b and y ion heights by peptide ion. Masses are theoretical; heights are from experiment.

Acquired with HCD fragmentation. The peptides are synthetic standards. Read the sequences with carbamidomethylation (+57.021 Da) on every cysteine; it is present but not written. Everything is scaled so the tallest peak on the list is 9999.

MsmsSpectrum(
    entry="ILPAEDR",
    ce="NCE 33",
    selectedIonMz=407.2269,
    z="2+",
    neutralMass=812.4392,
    mz=[587.278, 490.226, 294.143, 175.119, 290.146, 419.188, 227.175, 700.362, 350.685],
    intensity=[9999, 5488, 5439, 2807, 2014, 1902, 742, 245, 64],
    annotation=["y5", "y4", "y5++", "y1", "y2", "y3", "b2", "y6", "y6++"]
)

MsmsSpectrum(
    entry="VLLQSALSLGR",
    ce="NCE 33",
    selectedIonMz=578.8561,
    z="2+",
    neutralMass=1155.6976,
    mz=[703.410, 831.468, 944.552, 213.160, 616.378, 545.341, 432.257, 326.244, 1057.636, 175.119, 232.140, 345.224, 416.238, 472.780, 454.302, 612.372, 541.334],
    intensity=[9999, 7465, 6913, 6030, 2612, 2174, 2157, 772, 629, 622, 603, 572, 206, 144, 93, 73, 54],
    annotation=["y7", "y8", "y9", "b2", "y6", "y5", "y4", "b3", "y10", "y1", "y2", "y3", "y8++", "y9++", "b4", "b6", "b5"]
)

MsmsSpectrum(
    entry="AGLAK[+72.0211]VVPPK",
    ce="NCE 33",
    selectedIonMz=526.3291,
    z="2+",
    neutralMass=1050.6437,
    mz=[242.150, 313.187, 370.239, 513.303, 257.155, 147.113, 453.276, 270.181, 440.287, 341.218, 129.066, 244.166],
    intensity=[9999, 9272, 3022, 1876, 1431, 1205, 746, 633, 566, 518, 500, 461],
    annotation=["b3", "b4", "y6++", "b5", "b5++", "y1", "b9++", "y5++", "y4", "y3", "b2", "y2"]
)

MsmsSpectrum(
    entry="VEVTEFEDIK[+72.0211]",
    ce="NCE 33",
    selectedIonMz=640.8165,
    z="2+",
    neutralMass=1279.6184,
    mz=[229.118, 953.446, 1052.515, 723.356, 852.399, 447.245, 1181.557, 576.288, 834.388, 328.187, 558.277],
    intensity=[9999, 6445, 5439, 3203, 2209, 1754, 1277, 1062, 542, 452, 419],
    annotation=["b2", "y7", "y8", "y5", "y6", "y3", "y9", "y4", "b7", "b3", "b5"]
)

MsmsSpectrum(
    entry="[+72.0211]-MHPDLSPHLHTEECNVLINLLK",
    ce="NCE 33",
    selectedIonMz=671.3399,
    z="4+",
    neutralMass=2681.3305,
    mz=[713.492, 341.128, 600.408, 798.859, 487.324, 147.113, 260.197, 734.338, 532.909, 812.560, 553.208, 753.324, 926.603, 1100.519, 666.292, 373.281, 619.293, 1237.578, 987.435, 187.144, 494.221, 413.198, 357.250],
    intensity=[9999, 7480, 6899, 4274, 3523, 2462, 2030, 1741, 1492, 1383, 1159, 1142, 1058, 1028, 956, 871, 691, 492, 456, 424, 415, 386, 272],
    annotation=["y6", "b2", "y5", "b13++", "y4", "y1", "y2", "b12++", "b13+++", "y7", "b4", "b6", "y8", "b9", "b5", "y3", "b10++", "b10", "b8", "y3++", "b8++", "b10+++", "y6++"]
)

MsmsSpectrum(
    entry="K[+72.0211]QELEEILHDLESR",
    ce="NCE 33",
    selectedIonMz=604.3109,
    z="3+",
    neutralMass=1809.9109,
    mz=[756.363, 619.305, 869.448, 262.151, 378.685, 329.182, 741.875, 504.278, 1111.574, 175.119, 458.225, 982.532, 620.812, 677.354, 1240.617, 556.291, 435.227, 491.769, 391.194, 829.394, 942.478, 805.905],
    intensity=[9999, 6777, 6288, 5283, 5082, 4575, 4204, 3808, 3540, 3069, 3054, 1981, 1858, 1805, 1570, 1224, 1202, 997, 954, 773, 637, 559],
    annotation=["y6", "y5", "y7", "y2", "y6++", "b2", "y12++", "y4", "y9", "y1", "b3", "y8", "y10++", "y11++", "y10", "y9++", "y7++", "y8++", "y3", "b6", "b7", "y13++"]
)